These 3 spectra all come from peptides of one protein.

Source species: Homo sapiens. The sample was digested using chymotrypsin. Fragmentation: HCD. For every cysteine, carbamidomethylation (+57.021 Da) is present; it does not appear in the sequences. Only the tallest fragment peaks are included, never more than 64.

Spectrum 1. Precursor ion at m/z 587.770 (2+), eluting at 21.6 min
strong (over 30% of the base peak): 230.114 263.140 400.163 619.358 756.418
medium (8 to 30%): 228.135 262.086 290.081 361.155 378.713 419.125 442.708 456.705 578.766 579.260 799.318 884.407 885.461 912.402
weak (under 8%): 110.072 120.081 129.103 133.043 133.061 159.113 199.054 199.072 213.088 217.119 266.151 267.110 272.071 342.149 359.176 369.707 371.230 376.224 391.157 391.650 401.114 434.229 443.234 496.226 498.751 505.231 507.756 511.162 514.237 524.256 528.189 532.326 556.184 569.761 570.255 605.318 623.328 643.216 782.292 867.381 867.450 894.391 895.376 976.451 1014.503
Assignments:
- 263.140: y2
- 619.358: y5
- 756.418: y6
- 400.163: b6(2+)
- 912.402: b7
- 885.461: y7
- 799.318: b6
- 579.260: p-NH3(2+)
- 578.766: p-H2O(2+)
- 884.407: a7
- 290.081: b2
- 262.086: a2
- 456.705: b7(2+)
- 378.713: y6(2+)
- 419.125: b3
- 532.326: y4
- 505.231: b8(2+)
- 895.376: b7-NH3
- 443.234: y7(2+)
- 133.043: a1
- 782.292: b6-NH3
- 556.184: b4
- 434.229: y7-H2O(2+)
- 110.072: H immonium
- 528.189: a4
- 391.650: b6-NH3(2+)
- 1014.503: y8
- 498.751: y8-H2O(2+)
- 867.450: y7-H2O
- 376.224: y3
- 507.756: y8(2+)
- 391.157: b6-H2O(2+)
- 643.216: b5
- 267.110: internal EH
- 894.391: b7-H2O
- 401.114: b3-H2O
- 496.226: b8-H2O(2+)
- 272.071: b2-H2O
- 120.081: F immonium
- 369.707: y6-H2O(2+)
Plausible peptides:
  CEEHSRIPF | 0.99

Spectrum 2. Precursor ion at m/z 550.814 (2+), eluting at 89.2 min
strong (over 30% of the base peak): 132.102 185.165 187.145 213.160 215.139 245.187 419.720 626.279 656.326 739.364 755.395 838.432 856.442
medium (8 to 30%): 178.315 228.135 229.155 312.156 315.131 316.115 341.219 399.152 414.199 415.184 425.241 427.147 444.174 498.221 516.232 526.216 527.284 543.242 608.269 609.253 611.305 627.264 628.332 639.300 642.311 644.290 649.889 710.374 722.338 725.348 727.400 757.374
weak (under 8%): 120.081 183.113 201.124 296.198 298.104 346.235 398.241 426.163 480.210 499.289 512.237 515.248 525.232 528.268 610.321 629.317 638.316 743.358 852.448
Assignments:
- 838.432: b8-H2O
- 132.102: y1
- 245.187: y2
- 656.326: b6
- 185.165: a2
- 213.160: b2
- 755.395: b7
- 215.139: internal TL
- 187.145: internal TL-CO
- 856.442: b8
- 341.219: b3
- 444.174: internal QGEE
- 527.284: b5
- 315.131: internal QGE
- 415.184: internal GEEV
- 316.115: internal GEE
- 228.135: internal VQ
- 628.332: a6
- 414.199: internal VQGE
- 727.400: a7
- 639.300: b6-NH3
- 183.113: internal VT-H2O
- 346.235: y3
- 298.104: internal GEE-H2O
- 638.316: b6-H2O
- 398.241: b4
- 499.289: a5
- 201.124: internal VT
Plausible peptides:
  IVQGEEVTLL | 0.99

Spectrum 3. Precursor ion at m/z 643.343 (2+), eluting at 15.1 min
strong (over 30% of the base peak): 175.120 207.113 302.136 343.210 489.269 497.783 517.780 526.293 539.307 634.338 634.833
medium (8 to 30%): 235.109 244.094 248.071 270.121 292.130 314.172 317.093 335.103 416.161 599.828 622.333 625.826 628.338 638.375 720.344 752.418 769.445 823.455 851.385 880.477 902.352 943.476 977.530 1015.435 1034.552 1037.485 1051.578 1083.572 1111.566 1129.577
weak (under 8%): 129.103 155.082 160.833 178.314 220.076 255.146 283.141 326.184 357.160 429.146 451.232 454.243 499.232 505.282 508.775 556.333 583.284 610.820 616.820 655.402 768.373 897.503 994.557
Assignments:
- 526.293: y11(2+)
- 517.780: y11-NH3(2+)
- 497.783: y10(2+)
- 489.269: y10-NH3(2+)
- 634.833: p-NH3(2+)
- 343.210: y3
- 175.120: y1
- 207.113: a2
- 539.307: y5-NH3
- 634.338: p-H2O(2+)
- 752.418: y7-NH3
- 943.476: b10
- 1111.566: b12
- 1034.552: y11-NH3
- 599.828: y12(2+)
- 235.109: b2
- 880.477: y9-NH3
- 977.530: y10-NH3
- 638.375: y6-NH3
- 1083.572: a12
- 292.130: b3
- 769.445: y7
- 823.455: y8-NH3
- 1051.578: y11
- 556.333: y5
- 326.184: y3-NH3
- 897.503: y9
- 283.141: internal GPGA
- 499.232: b6-H2O
- 994.557: y10
- 155.082: internal GP
- 655.402: y6
Plausible peptides:
  SFGPGANVGRPAR | 0.99

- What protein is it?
  Collagen alpha-1(XV) chain (COL15A1, P39059).

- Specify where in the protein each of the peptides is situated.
  SFGPGANVGRPAR (68-80), IVQGEEVTLL (167-176), CEEHSRIPF (179-187).

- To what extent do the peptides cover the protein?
  That is 32 of 1388 residues, so 2%.